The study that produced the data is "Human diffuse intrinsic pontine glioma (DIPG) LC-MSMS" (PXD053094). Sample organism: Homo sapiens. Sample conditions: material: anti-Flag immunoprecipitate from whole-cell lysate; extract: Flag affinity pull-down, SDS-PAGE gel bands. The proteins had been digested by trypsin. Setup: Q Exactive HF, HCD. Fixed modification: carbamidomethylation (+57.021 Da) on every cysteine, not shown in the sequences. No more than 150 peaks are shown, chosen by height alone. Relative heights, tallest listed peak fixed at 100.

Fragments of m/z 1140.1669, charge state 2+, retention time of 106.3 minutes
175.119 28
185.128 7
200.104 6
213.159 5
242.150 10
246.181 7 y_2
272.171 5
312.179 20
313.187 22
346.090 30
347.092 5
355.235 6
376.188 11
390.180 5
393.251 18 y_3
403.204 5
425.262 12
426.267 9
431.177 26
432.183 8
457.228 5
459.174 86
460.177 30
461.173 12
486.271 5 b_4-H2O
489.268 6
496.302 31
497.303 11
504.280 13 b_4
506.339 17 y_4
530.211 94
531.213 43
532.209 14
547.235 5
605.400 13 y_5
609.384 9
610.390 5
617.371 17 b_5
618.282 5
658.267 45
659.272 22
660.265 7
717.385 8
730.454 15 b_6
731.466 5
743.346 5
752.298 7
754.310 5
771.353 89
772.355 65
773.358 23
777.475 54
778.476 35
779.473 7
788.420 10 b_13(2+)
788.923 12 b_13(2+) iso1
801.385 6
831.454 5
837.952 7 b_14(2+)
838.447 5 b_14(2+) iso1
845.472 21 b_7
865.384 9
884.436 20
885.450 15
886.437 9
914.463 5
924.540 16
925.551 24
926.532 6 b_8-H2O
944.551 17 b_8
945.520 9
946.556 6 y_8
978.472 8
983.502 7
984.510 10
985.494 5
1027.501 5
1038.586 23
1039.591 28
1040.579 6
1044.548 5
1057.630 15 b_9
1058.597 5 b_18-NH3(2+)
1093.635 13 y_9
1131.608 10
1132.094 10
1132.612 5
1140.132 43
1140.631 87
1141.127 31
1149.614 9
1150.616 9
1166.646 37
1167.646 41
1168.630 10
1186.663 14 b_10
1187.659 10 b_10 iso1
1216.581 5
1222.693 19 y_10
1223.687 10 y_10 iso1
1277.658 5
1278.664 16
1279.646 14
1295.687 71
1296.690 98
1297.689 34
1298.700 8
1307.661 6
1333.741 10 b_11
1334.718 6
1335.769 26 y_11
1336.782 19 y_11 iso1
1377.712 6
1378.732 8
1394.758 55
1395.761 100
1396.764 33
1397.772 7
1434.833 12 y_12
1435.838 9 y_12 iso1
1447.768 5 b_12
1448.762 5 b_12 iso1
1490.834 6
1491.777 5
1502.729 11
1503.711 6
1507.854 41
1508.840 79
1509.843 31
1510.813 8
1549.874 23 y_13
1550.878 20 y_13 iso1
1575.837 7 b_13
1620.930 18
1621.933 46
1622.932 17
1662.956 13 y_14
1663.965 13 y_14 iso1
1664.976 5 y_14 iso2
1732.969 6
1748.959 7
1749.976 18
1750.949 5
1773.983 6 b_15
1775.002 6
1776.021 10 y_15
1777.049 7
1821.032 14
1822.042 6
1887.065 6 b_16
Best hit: KLFDLLDVLEFNQVVIFVK
Confidence in the match: 0.99
Theoretical neutral mass: 2278.2977 Da
Bond coverage: 14 of 18
Source protein: Spliceosome RNA helicase DDX39B (DDX39B, Q13838)
Residues: 277-295
Order not shown by the fragments: K1-D4, V18-K19